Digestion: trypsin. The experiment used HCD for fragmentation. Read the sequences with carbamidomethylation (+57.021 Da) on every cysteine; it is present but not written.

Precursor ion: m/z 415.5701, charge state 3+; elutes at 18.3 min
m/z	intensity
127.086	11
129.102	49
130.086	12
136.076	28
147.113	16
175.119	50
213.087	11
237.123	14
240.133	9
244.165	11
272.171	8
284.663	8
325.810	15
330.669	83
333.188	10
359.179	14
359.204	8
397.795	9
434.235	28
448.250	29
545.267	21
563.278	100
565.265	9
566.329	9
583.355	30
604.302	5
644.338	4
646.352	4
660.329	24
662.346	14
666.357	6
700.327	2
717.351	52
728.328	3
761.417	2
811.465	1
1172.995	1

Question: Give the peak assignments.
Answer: y1 175.119, y3 333.188, y4 434.235, y5 563.278, y6 662.346, y7 761.417, b5 583.355, b7 811.465, y5-H2O 545.267, y6-H2O 644.338, b5-NH3 566.329, b8-NH3++ 448.250

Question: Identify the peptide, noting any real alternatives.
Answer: KNLQVVETSAR (confidence 99%)

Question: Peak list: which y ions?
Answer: y1, y3, y4, y5, y6 and y7.

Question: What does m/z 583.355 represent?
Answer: Ion b5 is the peak at m/z 583.355: the first 5 residues (KNLQV), charge 1+.

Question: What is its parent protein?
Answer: Rho GTPase-activating protein 35 (ARHGAP35, Q9NRY4), residues 221 to 231.

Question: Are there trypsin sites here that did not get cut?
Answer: 1 found, after K1.